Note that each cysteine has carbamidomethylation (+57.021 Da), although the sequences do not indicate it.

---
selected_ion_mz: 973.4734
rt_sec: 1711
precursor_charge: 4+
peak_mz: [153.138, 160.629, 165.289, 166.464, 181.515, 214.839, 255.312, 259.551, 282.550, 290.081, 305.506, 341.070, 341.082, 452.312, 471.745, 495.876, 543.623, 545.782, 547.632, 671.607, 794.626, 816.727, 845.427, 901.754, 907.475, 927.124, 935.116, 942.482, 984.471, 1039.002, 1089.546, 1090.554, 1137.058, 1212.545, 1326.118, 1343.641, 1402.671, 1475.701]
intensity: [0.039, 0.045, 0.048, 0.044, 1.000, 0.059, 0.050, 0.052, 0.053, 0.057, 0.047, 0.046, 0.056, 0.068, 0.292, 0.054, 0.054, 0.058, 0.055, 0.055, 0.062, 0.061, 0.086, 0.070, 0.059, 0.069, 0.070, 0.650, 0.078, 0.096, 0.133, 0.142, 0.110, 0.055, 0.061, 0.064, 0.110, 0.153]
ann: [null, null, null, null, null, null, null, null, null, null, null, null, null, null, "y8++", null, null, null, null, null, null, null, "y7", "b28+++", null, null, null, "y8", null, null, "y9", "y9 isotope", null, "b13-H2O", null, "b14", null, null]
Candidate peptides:
* GKEAGKEEGEGGTLPPDAPPSAPVAACEVFPPMQNLSR (weak)
Observed mass: 3889.864 Da

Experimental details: Organism(s): Chlamydomonas reinhardtii. The sample: strain: CC-4422 (dhc1b-3, mt+); genotype: dhc1b-3 temperature-sensitive dynein-2 heavy chain mutant; material: cilia; treatment: 34 °C for 10 hours, in situ DSSO cross-linking; medium: Tris-acetate-phosphate (TAP); extract: DSSO cross-linked peptides, size exclusion chromatography fraction; fraction: SEC B2. For digestion, trypsin was used. Measurements were performed with Orbitrap Eclipse as the instrument.